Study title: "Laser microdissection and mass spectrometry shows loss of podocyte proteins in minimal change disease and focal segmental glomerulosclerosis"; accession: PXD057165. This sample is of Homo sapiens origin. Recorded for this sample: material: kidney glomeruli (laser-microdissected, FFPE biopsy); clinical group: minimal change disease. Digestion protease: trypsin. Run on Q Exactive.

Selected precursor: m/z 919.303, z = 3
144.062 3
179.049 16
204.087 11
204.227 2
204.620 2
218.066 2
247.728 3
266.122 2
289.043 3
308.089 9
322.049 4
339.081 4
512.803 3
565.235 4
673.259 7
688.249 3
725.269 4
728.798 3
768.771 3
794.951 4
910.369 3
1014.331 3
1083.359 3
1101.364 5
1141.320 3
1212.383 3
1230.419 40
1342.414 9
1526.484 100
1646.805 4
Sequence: HQSPDC[+57.0215]C[+57.0215]ESEPSGGSGC[+57.0215]C[+57.0215]HSSGGC[+57.0215]C[+57.0215]
Certainty: 90%
Alternative assignments: -
PTMs: carbamidomethylation on C6, carbamidomethylation on C7, carbamidomethylation on C17, carbamidomethylation on C18, carbamidomethylation on C24 and carbamidomethylation on C25
Formula: C99H150N36O45S6
Calculated monoisotopic mass: 2754.8880 Da
Bonds covered: 10 of 24
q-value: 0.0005
Neutral mass: 2754.887 Da
Order not shown by the fragments: H1-Q2, S3-D5, C7-E8, P11-S12, G13-S15, G16-G23
Matched peaks: 1526.484 -> y15; 1230.419 -> b10; 179.049 -> y1; 1342.414 -> y13; 1101.364 -> b9; 565.235 -> b5; 339.081 -> y2; 725.269 -> b6; 1141.320 -> y10; 1014.331 -> b8; 1212.383 -> b10-H2O; 1083.359 -> b9-H2O; 266.122 -> b2